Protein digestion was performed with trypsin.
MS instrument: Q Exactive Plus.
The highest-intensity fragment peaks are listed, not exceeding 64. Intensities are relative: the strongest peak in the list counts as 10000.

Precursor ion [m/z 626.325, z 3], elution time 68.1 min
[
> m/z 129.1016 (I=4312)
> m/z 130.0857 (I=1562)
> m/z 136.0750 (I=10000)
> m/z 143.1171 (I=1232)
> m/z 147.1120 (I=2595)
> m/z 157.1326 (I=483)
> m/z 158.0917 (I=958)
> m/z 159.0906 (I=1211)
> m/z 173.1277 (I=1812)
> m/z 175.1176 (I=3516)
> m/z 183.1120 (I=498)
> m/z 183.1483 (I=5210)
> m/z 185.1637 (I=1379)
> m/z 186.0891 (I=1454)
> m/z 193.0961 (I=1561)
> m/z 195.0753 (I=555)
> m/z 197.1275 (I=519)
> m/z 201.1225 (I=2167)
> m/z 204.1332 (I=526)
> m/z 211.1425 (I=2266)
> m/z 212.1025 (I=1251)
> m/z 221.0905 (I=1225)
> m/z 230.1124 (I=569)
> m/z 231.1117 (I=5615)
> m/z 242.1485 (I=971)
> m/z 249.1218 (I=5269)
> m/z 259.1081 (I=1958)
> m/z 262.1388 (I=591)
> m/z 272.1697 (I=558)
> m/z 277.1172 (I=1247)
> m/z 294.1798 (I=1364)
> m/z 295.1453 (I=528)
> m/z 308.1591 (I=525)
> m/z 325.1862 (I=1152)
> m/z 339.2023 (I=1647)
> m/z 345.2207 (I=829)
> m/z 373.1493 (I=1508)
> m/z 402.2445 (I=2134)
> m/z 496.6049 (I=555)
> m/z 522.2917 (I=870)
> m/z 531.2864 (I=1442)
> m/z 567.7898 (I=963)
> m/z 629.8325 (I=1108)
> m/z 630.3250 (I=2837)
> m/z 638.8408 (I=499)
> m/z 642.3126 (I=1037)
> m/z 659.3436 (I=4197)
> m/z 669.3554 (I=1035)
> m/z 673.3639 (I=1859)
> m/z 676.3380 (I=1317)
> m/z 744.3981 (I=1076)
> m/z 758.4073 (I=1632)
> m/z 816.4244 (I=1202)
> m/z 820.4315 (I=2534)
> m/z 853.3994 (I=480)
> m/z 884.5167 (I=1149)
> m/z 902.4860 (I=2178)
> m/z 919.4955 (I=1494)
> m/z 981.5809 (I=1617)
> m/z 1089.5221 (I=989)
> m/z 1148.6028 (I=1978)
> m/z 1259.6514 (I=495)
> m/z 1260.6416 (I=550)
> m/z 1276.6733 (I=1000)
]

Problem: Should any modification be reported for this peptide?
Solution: The answer is no.

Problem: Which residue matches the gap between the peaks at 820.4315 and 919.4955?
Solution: The separation is 99.0640, consistent with valine (V) at residue mass 99.0684.

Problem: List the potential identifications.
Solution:
* EFNPIQTQVFHELFK, probability 0.99

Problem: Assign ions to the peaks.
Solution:
249.1218,a2
129.1016,y1-H2O
630.3250,y10-NH3++
147.1120,y1
820.4315,y6
1148.6028,y9
259.1081,b2-H2O
673.3639,y5
339.2023,PIQ internal
130.0857,y1-NH3
373.1493,b3-H2O
919.4955,y7
294.1798,y2
277.1172,b2
325.1862,NPI internal
629.8325,y10-H2O++
1276.6733,y10
204.1332,y3++
638.8408,y10++

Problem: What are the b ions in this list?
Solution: b2.